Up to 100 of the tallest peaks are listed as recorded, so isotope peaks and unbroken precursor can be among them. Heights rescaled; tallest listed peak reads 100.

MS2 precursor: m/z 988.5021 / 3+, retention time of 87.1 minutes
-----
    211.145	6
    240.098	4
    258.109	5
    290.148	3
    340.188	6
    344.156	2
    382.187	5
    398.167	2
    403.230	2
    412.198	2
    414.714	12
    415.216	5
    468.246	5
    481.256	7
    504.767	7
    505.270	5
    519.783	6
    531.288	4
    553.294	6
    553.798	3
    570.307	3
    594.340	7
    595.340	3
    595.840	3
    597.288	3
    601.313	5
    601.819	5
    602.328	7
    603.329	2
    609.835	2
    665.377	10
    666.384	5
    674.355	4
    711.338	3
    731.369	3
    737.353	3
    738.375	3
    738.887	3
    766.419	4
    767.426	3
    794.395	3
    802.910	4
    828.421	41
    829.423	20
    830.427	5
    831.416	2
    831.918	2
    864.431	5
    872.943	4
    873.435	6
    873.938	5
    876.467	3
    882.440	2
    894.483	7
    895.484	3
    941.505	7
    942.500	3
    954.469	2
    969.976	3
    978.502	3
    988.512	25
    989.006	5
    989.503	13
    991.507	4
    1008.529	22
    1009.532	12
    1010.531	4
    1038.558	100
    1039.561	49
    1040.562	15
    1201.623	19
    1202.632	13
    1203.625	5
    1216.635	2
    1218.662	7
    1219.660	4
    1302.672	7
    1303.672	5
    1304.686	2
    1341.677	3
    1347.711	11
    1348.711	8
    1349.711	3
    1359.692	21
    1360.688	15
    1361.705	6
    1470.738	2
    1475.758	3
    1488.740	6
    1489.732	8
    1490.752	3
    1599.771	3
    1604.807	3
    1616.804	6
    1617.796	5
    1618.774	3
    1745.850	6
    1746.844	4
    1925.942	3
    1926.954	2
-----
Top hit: PFHVLATQNPLEQEGTYPLPEAQLDR [very strong, 99%]
Modifications: none | Chemical formula: C133H203N35O42 | Peptide ends: one end was not made by the enzyme
Matched peaks: 290.148: y(2) | 403.230: y(3) | 531.288: y(4) | 602.328: y(5) | 731.369: y(6) | 828.421: y(7) | 414.714: y(7)^2 | 941.505: y(8) | 1038.558: y(9) | 519.783: y(9)^2 | 1201.623: y(10) | 601.313: y(10)^2 | 1302.672: y(11) | 1359.692: y(12) | 1488.740: y(13) | 1616.804: y(14) | 1745.850: y(15) | 978.502: y(17)^2 | 382.187: b(3) | 481.256: b(4) | 594.340: b(5) | 665.377: b(6) | 766.419: b(7) | 894.483: b(8) | 1008.529: b(9) | 504.767: b(9)^2 | 553.294: b(10)^2 | 1218.662: b(11) | 609.835: b(11)^2 | 1347.711: b(12) | 674.355: b(12)^2 | 1475.758: b(13) | 1604.807: b(14) | 802.910: b(14)^2 | 831.416: b(15)^2 | 1925.942: b(17) | 1341.677: y(12)-H2O | 1470.738: y(13)-H2O | 1599.771: y(14)-NH3 | 969.976: y(17)-NH3^2 | 876.467: b(8)-H2O | 991.507: b(9)-NH3 | 794.395: b(14)-NH3^2 | 872.943: b(16)-H2O^2 | 954.469: b(17)-H2O^2 | 211.145: internal-PL | 240.098: internal-EQ-H2O | 258.109: internal-EQ | 340.188: internal-PLE | 344.156: internal-TQN | 468.246: internal-PLEQ | 597.288: internal-PLEQE | 415.216: y(7)^2 isotope | 505.270: b(9)^2 isotope | 553.798: b(10)^2 isotope | 595.340: b(5) isotope | 601.819: y(10)^2 isotope | 603.329: y(5) isotope | 666.384: b(6) isotope | 767.426: b(7) isotope | 829.423: y(7) isotope | 830.427: y(7) 2nd isotope | 831.918: b(15)^2 isotope | 895.484: b(8) isotope | 942.500: y(8) isotope | 1009.532: b(9) isotope | 1010.531: b(9) 2nd isotope | 1039.561: y(9) isotope | 1040.562: y(9) 2nd isotope | 1202.632: y(10) isotope | 1203.625: y(10) 2nd isotope | 1219.660: b(11) isotope | 1303.672: y(11) isotope | 1304.686: y(11) 2nd isotope | 1348.711: b(12) isotope | 1349.711: b(12) 2nd isotope | 1360.688: y(12) isotope | 1489.732: y(13) isotope | 1617.796: y(14) isotope | 1746.844: y(15) isotope | 1926.954: b(17) isotope

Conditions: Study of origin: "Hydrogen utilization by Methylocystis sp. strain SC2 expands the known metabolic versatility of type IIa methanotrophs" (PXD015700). The sample was prepared from Methylocystis hydrogenophila. Cell pellets lysed by sonication in 2% sodium deoxycholate with TCEP at 95 °C, alkylated with iodoacetamide, digested with LysC and trypsin, SDC removed with TFA, C18 desalted; label-free LC-MS/MS on Q Exactive. Experimental condition: strain: SC2; material: cells. Protease used: trypsin. Which instrument? Q Exactive.